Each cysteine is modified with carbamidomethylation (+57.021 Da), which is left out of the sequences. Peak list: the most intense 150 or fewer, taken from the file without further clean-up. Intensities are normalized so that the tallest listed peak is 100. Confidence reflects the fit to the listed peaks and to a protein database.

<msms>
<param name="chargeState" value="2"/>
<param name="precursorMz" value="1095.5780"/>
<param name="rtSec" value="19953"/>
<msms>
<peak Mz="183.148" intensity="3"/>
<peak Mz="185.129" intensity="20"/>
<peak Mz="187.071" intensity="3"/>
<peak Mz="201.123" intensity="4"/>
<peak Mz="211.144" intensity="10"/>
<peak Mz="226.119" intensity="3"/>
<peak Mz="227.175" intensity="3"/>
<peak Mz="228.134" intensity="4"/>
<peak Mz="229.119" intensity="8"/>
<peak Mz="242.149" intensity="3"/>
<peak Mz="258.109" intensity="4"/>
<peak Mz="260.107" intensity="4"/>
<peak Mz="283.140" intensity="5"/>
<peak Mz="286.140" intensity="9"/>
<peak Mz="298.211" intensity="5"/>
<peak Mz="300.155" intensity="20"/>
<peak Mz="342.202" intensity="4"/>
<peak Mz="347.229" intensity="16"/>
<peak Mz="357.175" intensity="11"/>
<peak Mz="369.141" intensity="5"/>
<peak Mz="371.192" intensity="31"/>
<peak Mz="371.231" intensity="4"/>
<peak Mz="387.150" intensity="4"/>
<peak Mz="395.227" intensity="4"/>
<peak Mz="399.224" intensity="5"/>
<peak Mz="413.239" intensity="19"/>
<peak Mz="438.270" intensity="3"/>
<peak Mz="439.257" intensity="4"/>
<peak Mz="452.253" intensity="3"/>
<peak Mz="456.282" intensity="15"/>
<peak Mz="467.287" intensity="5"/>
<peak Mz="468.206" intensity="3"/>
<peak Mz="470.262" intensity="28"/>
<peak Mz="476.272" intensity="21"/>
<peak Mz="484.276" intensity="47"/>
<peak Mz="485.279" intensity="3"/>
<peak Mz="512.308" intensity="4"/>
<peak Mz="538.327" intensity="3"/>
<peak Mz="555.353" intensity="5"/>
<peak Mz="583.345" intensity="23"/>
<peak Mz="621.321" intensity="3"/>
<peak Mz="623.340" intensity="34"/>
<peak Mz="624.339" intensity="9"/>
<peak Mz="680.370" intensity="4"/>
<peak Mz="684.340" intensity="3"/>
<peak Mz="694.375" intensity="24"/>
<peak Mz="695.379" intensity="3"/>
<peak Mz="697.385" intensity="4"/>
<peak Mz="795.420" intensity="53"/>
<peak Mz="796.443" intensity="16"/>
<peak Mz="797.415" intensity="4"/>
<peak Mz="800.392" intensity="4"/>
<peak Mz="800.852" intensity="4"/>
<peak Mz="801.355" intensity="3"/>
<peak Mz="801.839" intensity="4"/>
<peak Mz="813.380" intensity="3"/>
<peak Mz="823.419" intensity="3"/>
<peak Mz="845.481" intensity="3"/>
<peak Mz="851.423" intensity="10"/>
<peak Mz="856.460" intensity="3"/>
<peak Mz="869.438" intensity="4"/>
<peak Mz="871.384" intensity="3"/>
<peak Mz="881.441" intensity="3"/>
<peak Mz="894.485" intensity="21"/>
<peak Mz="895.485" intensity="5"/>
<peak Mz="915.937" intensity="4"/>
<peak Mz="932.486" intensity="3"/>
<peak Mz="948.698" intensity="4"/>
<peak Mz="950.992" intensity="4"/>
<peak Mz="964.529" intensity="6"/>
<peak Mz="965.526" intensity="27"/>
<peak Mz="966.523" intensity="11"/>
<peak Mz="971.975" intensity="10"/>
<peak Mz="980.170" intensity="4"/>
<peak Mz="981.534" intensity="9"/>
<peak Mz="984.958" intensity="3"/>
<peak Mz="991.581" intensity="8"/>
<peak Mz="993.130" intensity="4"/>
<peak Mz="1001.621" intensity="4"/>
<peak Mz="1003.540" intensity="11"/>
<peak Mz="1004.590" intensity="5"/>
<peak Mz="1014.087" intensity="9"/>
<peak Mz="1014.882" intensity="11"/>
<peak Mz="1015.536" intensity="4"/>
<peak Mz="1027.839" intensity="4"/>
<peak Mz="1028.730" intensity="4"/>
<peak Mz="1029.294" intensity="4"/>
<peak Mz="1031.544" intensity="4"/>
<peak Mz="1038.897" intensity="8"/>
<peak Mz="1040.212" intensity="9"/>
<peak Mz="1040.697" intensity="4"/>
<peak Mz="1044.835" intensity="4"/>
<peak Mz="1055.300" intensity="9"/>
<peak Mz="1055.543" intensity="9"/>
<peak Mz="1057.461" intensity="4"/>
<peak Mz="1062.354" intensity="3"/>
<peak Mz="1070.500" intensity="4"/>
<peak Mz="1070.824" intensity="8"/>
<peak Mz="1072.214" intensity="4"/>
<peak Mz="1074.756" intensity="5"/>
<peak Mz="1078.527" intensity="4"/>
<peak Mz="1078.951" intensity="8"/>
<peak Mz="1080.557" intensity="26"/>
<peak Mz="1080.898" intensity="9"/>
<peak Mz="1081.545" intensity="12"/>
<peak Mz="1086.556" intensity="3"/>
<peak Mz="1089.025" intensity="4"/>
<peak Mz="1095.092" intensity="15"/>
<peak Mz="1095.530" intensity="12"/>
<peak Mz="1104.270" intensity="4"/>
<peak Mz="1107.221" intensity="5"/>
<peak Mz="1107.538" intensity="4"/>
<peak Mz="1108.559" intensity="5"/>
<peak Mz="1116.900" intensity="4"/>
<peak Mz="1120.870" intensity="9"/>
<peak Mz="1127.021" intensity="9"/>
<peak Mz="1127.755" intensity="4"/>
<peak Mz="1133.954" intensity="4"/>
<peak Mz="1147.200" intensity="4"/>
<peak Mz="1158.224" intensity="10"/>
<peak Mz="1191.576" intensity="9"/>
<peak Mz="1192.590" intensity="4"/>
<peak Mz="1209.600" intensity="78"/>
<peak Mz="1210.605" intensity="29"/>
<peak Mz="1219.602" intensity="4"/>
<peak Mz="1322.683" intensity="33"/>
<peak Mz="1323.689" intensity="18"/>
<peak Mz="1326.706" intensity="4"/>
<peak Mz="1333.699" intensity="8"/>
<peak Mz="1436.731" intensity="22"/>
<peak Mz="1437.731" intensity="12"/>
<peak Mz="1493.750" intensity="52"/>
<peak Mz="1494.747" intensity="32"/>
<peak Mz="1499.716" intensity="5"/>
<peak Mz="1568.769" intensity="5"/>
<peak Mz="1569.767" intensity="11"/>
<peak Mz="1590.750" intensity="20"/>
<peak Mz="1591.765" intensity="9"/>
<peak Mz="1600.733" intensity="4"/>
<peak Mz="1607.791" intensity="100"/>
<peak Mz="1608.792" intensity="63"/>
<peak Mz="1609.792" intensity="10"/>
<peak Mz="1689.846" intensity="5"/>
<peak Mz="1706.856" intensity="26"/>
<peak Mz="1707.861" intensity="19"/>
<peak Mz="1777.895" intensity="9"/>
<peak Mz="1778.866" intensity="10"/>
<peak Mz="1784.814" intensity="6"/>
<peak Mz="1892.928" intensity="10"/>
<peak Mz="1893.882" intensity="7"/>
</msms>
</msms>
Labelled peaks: [(347.229, "y3"), (476.272, "y4"), (623.340, "y5"), (694.375, "y6"), (795.420, "y7"), (894.485, "y8"), (965.526, "y9"), (1080.557, "y10"), (1209.600, "y11"), (1322.683, "y12"), (1436.731, "y13"), (1493.750, "y14"), (1607.791, "y15"), (1706.856, "y16"), (1777.895, "y17"), (1892.928, "y18"), (185.129, "b2"), (298.211, "b3"), (413.239, "b4"), (484.276, "b5"), (583.345, "b6"), (697.385, "b7"), (981.534, "b10"), (1590.750, "y15-NH3"), (1689.846, "y16-NH3"), (395.227, "b4-H2O"), (851.423, "b9-NH3"), (456.282, "a5"), (555.353, "a6"), (1086.556, "prec-H2O^2"), (187.071, "internal DA"), (201.123, "internal VT"), (227.175, "internal IL"), (228.134, "internal NI"), (229.119, "internal LD"), (286.140, "internal DAV"), (300.155, "internal LDA"), (342.202, "internal ILD"), (357.175, "internal NIE"), (399.224, "internal LDAV"), (485.279, "b5+i"), (624.339, "y5+i"), (695.379, "y6+i"), (895.485, "y8+i"), (966.523, "y9+i"), (1210.605, "y11+i"), (1323.689, "y12+i"), (1437.731, "y13+i"), (1494.747, "y14+i"), (1591.765, "y15-NH3+i"), (1608.792, "y15+i"), (1609.792, "y15+2i"), (1707.861, "y16+i")]
Candidate: AILDAVNGNIEDAVTAFESIK - firm
Modified residues: none | Elemental formula: C96H156N24O34 | Theoretical neutral mass: 2189.1216 Da | Precursor mass error: +9.1 ppm | Explained intensity: 64% | Measured neutral mass: 2189.141 Da

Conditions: The sample is from Homo sapiens. Recorded for this sample: material: cell lysate tryptic digest; method: 1D RP UHPLC-MS/MS, 360 min gradient. These are HCD spectra.